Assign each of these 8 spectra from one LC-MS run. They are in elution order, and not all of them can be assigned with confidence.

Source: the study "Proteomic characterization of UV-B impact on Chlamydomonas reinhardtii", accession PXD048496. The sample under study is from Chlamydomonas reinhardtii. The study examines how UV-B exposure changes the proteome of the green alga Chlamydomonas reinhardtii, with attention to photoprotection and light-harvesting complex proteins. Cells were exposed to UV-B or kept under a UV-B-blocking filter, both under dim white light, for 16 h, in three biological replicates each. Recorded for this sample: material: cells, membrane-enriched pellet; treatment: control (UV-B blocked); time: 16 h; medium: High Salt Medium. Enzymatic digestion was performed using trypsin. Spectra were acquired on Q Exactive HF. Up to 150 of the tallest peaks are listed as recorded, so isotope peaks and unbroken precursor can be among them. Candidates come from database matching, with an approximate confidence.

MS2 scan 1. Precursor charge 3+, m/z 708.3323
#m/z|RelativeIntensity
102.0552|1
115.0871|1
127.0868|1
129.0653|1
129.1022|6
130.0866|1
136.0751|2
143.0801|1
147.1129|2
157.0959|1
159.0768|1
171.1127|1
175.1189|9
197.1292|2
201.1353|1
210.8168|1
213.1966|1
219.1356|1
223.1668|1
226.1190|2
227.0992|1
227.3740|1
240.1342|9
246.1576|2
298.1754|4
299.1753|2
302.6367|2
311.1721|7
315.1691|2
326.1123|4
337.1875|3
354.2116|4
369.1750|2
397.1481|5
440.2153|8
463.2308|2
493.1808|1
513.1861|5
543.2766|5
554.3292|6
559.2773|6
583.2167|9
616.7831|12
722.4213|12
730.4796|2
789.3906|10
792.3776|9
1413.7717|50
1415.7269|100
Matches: unidentified

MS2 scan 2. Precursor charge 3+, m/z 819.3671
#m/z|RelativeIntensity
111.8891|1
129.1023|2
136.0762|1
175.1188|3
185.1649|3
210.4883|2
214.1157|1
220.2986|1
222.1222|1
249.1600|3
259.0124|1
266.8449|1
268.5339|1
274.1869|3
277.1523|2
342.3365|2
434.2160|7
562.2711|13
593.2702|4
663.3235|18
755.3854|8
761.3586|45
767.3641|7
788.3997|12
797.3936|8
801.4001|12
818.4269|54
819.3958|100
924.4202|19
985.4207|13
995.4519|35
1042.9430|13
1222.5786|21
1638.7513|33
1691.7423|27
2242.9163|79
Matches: not identified

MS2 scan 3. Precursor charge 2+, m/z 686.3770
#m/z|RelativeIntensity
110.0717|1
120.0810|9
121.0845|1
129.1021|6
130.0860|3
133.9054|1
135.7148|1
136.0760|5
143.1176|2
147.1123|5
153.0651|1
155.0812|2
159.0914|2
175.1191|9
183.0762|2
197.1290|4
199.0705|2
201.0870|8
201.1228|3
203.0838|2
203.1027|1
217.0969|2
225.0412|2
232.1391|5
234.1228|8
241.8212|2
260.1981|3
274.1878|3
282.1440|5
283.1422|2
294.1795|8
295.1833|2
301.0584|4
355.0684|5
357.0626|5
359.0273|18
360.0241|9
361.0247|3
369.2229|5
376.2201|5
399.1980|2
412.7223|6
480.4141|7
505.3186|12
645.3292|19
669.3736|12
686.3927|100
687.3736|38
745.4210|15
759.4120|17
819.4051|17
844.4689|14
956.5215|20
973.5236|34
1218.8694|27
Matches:
1) EAVVDLIQQSAAK, highly likely, 85%
2) something unlisted, less likely, 15%
Marked peaks: y1-H2O 129.1021; y1-NH3 130.0860; y1 147.1123; b2-H2O 183.0762; b2 201.0870; y2-NH3 201.1228; b3-H2O 282.1440; y4 376.2201; y7 745.4210; y9 973.5236

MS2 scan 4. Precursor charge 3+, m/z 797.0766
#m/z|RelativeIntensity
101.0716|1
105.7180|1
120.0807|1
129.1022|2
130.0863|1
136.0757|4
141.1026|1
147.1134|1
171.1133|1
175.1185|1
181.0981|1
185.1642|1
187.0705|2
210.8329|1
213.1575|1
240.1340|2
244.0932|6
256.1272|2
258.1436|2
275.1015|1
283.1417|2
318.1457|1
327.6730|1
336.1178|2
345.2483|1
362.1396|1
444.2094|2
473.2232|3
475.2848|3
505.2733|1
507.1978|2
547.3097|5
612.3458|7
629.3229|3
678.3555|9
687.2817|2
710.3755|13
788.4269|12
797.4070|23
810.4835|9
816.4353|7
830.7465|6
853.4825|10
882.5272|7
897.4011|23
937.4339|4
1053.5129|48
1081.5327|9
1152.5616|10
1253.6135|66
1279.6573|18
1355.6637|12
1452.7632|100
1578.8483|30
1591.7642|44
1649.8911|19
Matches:
1) GDYFASVAPTGNTQAVVVHQLSK, highly likely, 90%
Marked peaks: Imm-Q 101.0716; Imm-F 120.0807; y1-H2O 129.1022; y1-NH3 130.0863; Imm-Y 136.0757; y1 147.1134; b3 336.1178; y4 475.2848; y5 612.3458; y7 810.4835; y16-H2O++ 816.4353; y15 1578.8483; y16 1649.8911

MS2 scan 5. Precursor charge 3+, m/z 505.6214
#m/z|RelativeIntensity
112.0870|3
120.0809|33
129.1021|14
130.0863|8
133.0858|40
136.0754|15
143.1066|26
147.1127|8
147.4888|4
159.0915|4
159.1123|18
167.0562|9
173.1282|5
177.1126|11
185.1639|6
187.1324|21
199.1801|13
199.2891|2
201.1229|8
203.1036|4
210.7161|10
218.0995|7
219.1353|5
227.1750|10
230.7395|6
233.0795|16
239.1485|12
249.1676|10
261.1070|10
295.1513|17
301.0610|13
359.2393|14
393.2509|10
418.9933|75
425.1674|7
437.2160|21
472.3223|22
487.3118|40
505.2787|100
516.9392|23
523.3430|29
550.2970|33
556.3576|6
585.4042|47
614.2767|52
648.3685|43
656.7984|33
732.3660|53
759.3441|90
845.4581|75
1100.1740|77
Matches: unassigned

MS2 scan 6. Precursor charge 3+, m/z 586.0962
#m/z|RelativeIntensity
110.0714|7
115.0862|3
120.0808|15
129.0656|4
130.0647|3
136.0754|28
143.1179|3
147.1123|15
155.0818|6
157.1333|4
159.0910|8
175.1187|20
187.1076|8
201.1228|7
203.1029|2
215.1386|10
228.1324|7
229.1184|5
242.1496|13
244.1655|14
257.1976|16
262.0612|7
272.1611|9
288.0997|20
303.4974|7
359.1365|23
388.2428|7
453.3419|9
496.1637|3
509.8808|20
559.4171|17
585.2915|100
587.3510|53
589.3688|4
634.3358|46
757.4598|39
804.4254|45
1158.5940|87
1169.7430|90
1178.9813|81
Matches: none found

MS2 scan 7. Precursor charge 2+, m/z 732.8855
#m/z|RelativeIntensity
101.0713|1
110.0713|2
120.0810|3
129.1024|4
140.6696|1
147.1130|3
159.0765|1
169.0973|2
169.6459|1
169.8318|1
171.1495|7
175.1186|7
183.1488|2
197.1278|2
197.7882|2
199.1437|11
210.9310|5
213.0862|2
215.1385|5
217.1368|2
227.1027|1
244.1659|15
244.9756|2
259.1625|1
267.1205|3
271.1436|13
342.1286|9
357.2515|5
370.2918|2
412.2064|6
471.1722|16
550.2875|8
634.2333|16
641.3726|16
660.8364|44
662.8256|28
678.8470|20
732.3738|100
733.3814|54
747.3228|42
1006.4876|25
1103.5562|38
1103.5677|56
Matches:
1) VVYPDEEYLLPK, more likely than not, 70%
2) something unlisted, less likely, 30%
Marked peaks: y1-H2O 129.1024; y1 147.1130; a2 171.1495; b2 199.1437; y2 244.1659; y3 357.2515; y9 1103.5562

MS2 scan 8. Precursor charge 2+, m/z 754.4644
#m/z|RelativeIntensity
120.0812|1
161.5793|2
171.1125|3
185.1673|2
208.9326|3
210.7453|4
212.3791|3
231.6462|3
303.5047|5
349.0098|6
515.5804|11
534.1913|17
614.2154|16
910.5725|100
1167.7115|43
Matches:
1) VAVAGSLPVALELLR, about even, 60%
2) something unlisted, about even, 40%
Marked peaks: b2 171.1125; y8 910.5725; y11 1167.7115